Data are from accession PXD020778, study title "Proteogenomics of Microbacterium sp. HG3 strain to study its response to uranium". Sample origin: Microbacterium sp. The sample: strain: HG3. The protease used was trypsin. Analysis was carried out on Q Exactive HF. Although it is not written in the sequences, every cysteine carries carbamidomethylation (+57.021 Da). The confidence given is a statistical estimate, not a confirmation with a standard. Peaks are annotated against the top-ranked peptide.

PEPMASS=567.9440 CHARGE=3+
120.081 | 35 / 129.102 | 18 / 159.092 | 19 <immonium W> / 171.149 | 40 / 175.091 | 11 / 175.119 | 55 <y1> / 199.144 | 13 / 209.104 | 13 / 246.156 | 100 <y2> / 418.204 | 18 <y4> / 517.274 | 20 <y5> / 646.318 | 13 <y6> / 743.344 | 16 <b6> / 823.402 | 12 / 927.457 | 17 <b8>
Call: VWRDGELAEEVGDAR
Match confidence: 0.99
Mods: none
Elemental formula: C72H112N22O26
Calculated monoisotopic mass: 1700.8118 Da
Bond coverage: 7 of 14
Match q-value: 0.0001